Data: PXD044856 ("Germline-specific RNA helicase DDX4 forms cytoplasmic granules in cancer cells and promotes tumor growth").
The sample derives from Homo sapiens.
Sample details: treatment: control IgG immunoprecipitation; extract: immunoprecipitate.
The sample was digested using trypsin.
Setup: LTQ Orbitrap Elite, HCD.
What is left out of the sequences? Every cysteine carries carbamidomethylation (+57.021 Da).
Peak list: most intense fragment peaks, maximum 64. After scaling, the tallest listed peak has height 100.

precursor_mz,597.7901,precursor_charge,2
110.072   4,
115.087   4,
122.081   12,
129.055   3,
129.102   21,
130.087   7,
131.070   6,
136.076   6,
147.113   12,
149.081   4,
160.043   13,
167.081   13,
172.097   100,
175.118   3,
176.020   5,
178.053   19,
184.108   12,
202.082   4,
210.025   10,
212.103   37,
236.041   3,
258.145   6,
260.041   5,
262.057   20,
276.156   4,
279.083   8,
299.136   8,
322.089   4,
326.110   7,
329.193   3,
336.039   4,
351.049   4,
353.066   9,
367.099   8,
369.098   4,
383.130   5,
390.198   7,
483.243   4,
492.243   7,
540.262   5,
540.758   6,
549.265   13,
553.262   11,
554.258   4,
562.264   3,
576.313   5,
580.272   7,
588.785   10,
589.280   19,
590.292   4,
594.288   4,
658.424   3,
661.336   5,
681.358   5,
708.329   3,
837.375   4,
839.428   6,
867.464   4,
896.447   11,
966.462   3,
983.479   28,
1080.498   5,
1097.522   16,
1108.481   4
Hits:
1. PNSGGTKYNEK (0.99)
Elemental formula: C50H79N15O19
Theoretical neutral mass: 1193.5677 Da
Share of listed intensity explained: 44%
Cleavages seen: 9 of 10
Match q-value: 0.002
Measured neutral mass: 1193.566 Da
Cleavage: one end was not made by the enzyme
What each peak is: 129.102 = y(1)-H2O | 130.087 = y(1)-NH3 | 136.076 = imm. Y | 147.113 = y(1) | 184.108 = a(2) | 202.082 = int(NS) | 212.103 = b(2) | 258.145 = y(2)-H2O | 276.156 = y(2) | 299.136 = b(3) | 390.198 = y(3) | 483.243 = y(9)-H2O++ | 492.243 = y(9)++ | 540.262 = y(10)-H2O++ | 549.265 = y(10)++ | 553.262 = y(4) | 588.785 = prec-H2O++ | 589.280 = prec-NH3++ | 681.358 = y(5) | 839.428 = y(7) | 896.447 = y(8) | 983.479 = y(9) | 1080.498 = y(10)-NH3 | 1097.522 = y(10)